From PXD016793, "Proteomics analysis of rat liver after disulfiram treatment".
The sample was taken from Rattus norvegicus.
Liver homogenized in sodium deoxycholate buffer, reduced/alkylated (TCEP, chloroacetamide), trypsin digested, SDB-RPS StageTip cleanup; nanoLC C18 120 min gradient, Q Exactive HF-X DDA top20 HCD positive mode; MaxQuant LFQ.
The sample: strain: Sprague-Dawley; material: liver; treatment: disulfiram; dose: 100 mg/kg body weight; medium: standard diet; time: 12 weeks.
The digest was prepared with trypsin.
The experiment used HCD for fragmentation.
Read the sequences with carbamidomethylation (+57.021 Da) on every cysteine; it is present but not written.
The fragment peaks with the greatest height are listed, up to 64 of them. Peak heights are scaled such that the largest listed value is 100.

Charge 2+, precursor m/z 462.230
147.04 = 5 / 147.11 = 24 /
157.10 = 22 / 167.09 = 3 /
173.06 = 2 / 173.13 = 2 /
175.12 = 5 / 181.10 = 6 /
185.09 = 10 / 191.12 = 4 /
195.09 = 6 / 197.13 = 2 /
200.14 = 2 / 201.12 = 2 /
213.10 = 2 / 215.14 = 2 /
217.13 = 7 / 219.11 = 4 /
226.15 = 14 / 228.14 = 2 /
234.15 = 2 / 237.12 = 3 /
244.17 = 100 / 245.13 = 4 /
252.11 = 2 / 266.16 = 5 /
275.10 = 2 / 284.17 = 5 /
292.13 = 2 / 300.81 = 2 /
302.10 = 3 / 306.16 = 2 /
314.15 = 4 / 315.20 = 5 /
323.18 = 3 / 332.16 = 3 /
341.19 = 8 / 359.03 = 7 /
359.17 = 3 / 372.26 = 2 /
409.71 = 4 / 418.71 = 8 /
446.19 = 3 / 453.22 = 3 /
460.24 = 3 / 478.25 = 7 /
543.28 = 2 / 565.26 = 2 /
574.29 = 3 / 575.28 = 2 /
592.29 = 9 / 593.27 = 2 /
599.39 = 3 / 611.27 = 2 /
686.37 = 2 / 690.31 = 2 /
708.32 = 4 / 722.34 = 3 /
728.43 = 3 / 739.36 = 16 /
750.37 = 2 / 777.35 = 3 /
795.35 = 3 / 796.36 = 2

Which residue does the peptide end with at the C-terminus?
Lysine (K)

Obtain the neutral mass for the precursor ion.
Taking the proton mass 1.00728 off the m/z and then multiplying by 2 gives 922.445 Da.

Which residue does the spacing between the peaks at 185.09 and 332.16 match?
Measured gap 147.07 versus residue mass 147.07: a match to phenylalanine (F).

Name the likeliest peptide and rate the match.
SPFNHGHK (secure)

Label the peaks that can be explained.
{"y1 +K": 147.11, "y2 +H": 284.17, "y3 +G": 341.19, "y4 +H": 478.25, "y5 +N": 592.29, "y6 +F": 739.36, "y7++ +P": 418.71, "b2 +SP": 185.09, "b3 +F": 332.16, "b5++ +NH": 292.13, "b7 +GH": 777.35, "y2-H2O": 266.16, "y3-H2O": 323.18, "y4-H2O": 460.24, "y6-NH3": 722.34, "b3-H2O": 314.15, "a2": 157.10, "prec-H2O++": 453.22, "PFN internal": 359.17, "PFNHGH internal": 690.31}